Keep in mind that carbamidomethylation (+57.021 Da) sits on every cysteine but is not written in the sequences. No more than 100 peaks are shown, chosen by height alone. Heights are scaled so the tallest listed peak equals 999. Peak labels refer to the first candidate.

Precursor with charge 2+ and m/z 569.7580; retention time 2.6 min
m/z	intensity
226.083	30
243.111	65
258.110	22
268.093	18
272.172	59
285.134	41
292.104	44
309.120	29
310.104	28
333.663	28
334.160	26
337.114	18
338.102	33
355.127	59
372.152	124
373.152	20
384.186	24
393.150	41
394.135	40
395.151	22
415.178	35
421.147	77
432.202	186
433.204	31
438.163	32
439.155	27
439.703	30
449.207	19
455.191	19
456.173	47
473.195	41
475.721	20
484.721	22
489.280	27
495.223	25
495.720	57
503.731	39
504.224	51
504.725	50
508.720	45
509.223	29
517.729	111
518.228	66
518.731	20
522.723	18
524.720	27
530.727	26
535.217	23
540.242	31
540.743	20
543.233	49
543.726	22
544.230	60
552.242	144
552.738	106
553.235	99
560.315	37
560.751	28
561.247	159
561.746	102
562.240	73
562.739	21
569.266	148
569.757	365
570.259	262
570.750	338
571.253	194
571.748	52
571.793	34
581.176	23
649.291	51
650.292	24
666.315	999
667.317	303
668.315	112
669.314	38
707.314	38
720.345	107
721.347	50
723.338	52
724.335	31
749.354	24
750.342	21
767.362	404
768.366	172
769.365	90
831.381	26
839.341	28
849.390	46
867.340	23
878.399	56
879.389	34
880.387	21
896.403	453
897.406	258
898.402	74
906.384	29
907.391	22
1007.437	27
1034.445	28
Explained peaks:
* 226.083 = b2-NH3
* 243.111 = b2
* 258.110 = internal-QE
* 272.172 = y2
* 285.134 = y4++
* 333.663 = y5++
* 355.127 = b3-NH3
* 372.152 = b3
* 373.152 = b3 iso1
* 384.186 = y6++
* 395.151 = internal-PHC
* 415.178 = y3-NH3
* 432.202 = y3
* 433.204 = y3 iso1
* 439.703 = y7-H2O++
* 455.191 = b4-H2O
* 456.173 = b4-NH3
* 473.195 = b4
* 503.731 = y8-H2O++
* 504.224 = y8-NH3++
* 504.725 = y8-NH3++ iso1
* 552.242 = b5-H2O
* 560.751 = prec-H2O++
* 561.247 = prec-NH3++
* 561.746 = prec-NH3++ iso1
* 569.757 = prec++
* 570.259 = prec++ iso1
* 649.291 = y5-NH3
* 650.292 = y5-NH3 iso1
* 666.315 = y5
* 667.317 = y5 iso1
* 668.315 = y5 iso2
* 669.314 = y5 iso3
* 707.314 = b6
* 749.354 = y6-H2O
* 750.342 = y6-NH3
* 767.362 = y6
* 768.366 = y6 iso1
* 769.365 = y6 iso2
* 867.340 = b7
* 878.399 = y7-H2O
* 879.389 = y7-NH3
* 880.387 = y7-NH3 iso1
* 896.403 = y7
* 897.406 = y7 iso1
* 898.402 = y7 iso2
* 1007.437 = y8-NH3
Likeliest peptide: NQETPHCPR (prob. 0.99)
Theoretical neutral mass: 1137.4985 Da; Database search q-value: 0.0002; Neutral mass: 1137.501 Da; Order taken from the database: N1-Q2, P8-R9

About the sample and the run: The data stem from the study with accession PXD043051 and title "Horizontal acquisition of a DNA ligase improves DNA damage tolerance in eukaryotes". The sample analysed here came from Adineta vaga. Sample details: material: whole animal soluble protein extract. The proteins had been digested by trypsin. What were the spectra measured on? timsTOF Pro.